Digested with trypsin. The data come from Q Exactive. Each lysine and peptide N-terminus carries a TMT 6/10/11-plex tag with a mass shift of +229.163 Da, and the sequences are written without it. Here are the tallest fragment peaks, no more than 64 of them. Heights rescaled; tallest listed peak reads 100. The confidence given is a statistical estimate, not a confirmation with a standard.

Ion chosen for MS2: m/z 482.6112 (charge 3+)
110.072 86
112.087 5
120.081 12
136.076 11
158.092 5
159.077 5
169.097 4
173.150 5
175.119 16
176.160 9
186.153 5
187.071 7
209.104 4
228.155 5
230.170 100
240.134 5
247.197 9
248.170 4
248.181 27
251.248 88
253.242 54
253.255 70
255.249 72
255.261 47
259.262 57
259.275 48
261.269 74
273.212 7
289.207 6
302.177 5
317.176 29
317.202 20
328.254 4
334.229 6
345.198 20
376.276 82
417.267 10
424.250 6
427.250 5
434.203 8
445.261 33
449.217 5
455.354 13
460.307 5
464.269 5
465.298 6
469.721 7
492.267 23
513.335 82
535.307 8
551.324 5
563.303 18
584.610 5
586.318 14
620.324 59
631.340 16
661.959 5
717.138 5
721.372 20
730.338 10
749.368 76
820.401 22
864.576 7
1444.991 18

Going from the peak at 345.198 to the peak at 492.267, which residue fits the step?
They sit 147.069 apart, and that matches phenylalanine (F) (residue mass 147.068).

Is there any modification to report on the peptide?
No modification to report.

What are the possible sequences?
- DFAGEALHK	0.99

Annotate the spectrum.
110.072 is imm. H, 120.081 is imm. F, 230.170 is tag ion, 317.202 is a1, 345.198 is b1, 376.276 is y1, 464.269 is a2, 492.267 is b2, 513.335 is y2, 535.307 is a3, 563.303 is b3, 620.324 is b4, 721.372 is a5, 749.368 is b5, 820.401 is b6

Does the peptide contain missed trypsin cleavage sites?
Missed sites: 0.

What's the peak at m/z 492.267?
mz=492.267; ion=b2; description=the first 2 residues (DF), charge 1+

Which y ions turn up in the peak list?
y1 and y2.